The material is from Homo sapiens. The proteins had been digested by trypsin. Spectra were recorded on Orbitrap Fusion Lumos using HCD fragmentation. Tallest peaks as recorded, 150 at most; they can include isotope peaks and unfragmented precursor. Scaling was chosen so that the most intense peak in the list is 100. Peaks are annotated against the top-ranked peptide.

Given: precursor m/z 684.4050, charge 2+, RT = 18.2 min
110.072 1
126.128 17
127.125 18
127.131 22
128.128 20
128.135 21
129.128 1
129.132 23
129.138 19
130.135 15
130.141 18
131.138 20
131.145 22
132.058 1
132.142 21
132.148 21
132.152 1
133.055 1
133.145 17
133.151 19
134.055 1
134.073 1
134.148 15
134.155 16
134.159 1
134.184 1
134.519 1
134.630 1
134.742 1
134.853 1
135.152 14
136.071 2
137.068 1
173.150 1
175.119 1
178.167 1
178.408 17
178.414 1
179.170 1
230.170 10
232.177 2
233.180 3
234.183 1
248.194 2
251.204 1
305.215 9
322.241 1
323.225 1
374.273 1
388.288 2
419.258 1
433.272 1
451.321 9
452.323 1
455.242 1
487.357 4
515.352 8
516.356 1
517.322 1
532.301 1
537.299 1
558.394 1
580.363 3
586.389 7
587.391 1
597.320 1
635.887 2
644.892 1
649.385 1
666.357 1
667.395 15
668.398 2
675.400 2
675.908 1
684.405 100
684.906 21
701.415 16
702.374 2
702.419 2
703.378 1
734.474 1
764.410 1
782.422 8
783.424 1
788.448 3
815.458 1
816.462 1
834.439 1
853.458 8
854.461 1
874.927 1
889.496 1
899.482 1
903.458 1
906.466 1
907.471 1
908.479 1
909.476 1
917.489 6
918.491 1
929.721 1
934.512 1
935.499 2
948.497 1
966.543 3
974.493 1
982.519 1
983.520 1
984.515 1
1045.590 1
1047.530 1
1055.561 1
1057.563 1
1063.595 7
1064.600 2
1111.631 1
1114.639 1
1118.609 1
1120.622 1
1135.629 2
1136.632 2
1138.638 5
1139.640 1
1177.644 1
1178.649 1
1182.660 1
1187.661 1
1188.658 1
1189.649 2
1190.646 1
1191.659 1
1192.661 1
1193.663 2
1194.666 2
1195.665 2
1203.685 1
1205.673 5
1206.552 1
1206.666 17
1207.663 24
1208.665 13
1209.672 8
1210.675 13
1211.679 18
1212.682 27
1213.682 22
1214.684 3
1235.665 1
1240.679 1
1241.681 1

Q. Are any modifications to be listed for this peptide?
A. Yes. On the peptide: a TMTpro tag on the N-terminus and a TMTpro tag on K7.

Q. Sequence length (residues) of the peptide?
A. It contains 7 residues.

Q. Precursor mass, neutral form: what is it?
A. The expression (m/z − 1.00728) × 2 evaluates to 1366.795 Da.

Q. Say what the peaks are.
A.
451.321	y1
580.363	y2
667.395	y3
782.422	y4
853.458	y5
966.543	y6
515.352	b2
586.389	b3
701.415	b4
788.448	b5
917.489	b6
649.385	y3-H2O
764.410	y4-H2O
899.482	b6-H2O
374.273	a1
487.357	a2
558.394	a3
889.496	a6
675.400	precursor-H2O 2+
684.405	precursor 2+
305.215	whole tag
126.128	tag reporter
127.125	tag reporter
127.131	tag reporter
128.128	tag reporter
128.135	tag reporter
129.128	tag reporter
129.132	tag reporter
129.138	tag reporter
130.135	tag reporter
130.141	tag reporter
131.138	tag reporter
131.145	tag reporter
132.142	tag reporter
132.148	tag reporter
132.152	tag reporter
133.145	tag reporter
133.151	tag reporter
134.148	tag reporter
134.155	tag reporter
134.159	tag reporter
135.152	tag reporter
452.323	y1 13C
516.356	b2 13C
587.391	b3 13C
668.398	y3 13C
675.908	precursor-H2O 2+ 13C
684.906	precursor 2+ 13C
702.419	b4 13C
783.424	y4 13C
854.461	y5 13C
918.491	b6 13C

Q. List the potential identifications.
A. [TMTpro]-PLADSEK[TMTpro], probability 99%

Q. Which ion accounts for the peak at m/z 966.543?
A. m/z 966.543: y6, the last 6 residues (LADSEK), charge 1+.

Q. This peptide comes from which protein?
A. AP-3 complex subunit delta-1 (AP3D1, O14617), residues 809 to 815.

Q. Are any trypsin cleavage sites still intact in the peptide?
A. Zero.

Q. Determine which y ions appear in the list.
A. y1, y2, y3, y4, y5 and y6.